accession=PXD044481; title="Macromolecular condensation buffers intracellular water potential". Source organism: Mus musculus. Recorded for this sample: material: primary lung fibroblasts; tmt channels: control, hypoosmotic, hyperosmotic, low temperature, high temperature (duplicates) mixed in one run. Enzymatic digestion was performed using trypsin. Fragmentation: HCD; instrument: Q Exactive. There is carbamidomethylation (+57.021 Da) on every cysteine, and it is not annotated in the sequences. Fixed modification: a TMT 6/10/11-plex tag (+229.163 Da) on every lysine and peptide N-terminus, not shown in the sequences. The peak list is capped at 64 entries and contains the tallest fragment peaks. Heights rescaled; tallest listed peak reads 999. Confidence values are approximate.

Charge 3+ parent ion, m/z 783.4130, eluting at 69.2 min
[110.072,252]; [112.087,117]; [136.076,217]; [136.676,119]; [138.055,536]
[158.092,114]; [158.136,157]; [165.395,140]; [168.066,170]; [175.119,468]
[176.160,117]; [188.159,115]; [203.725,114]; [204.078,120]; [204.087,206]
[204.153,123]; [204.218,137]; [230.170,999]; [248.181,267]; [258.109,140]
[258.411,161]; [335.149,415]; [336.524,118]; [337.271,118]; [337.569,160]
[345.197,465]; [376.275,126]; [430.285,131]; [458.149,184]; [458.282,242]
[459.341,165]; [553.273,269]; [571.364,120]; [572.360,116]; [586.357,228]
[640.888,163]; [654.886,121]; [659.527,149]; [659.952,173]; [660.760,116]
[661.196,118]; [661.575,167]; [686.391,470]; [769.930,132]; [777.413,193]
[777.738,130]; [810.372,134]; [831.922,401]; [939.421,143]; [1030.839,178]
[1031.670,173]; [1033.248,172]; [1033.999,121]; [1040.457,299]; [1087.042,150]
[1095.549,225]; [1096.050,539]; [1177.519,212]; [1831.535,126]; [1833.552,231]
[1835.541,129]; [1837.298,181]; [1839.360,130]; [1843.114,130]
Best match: DIIDKQHTEQEASYGR (prob. 0.99)
Modifications: only the fixed ones; Elemental formula: C95[13C]8H164N26[15N]2O34; Monoisotopic mass: 2347.2174 Da; Precursor mass error: -0.1 ppm; Explained intensity: 44%; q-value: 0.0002; Species: Mus musculus; Stretches of unproven order: K5-Q6, Q10-E11, A12-G15
Annotated peaks:
  230.170 whole tag
  686.391 b(4)
  175.119 y(1)
  345.197 b(1)
  831.922 y(12)++
  1040.457 y(9)
  553.273 y(5)
  110.072 immonium H
  458.282 b(2)
  586.357 b(6)++
  136.076 immonium Y
  1177.519 y(10)
  777.413 p-H2O+++
  939.421 y(8)
  810.372 y(7)
  769.930 b(9)++
  430.285 a(2)
  777.738 p-NH3+++
  654.886 b(7)++
  571.364 b(3)
  112.087 immonium R-NH3
  158.092 y(1)-NH3